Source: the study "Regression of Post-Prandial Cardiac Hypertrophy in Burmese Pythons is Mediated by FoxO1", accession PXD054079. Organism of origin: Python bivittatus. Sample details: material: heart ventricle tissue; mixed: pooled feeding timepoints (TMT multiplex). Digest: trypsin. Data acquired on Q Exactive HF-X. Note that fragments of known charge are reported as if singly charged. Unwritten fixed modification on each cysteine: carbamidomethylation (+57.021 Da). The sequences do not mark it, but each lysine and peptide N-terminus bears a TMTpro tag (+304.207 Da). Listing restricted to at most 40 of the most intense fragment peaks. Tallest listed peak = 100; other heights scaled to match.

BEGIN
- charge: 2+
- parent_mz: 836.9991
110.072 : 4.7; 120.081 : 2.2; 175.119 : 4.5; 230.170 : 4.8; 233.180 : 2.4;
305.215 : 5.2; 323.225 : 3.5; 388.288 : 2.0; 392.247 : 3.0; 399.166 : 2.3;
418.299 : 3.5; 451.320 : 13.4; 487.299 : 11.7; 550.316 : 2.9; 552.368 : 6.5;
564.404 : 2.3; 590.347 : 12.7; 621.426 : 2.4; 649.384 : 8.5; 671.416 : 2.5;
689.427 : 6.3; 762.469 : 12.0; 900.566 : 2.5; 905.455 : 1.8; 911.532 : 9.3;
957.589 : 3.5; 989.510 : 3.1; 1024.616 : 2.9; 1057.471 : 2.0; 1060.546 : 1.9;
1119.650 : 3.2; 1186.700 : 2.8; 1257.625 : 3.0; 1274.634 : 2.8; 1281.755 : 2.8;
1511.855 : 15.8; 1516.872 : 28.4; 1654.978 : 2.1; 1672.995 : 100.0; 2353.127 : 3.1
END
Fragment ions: 175.119 -> y1; 487.299 -> y4; 911.532 -> y8; 1024.616 -> y9; 1281.755 -> y12; 392.247 -> b1; 550.316 -> b3; 649.384 -> b4; 762.469 -> b5; 1186.700 -> b9; 1672.995 -> p; 305.215 -> tag ion
Top candidate: SSAVIPVLDLAQR, probability 99%
PTMs: only the fixed ones; Molecular formula: C68[13C]7H130N18[15N]2O22; Matched intensity: 53%; Bonds covered: 6 of 12; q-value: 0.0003; Organism: Python bivittatus; Order not shown by the fragments: S2-A3, P6-D9, L10-Q12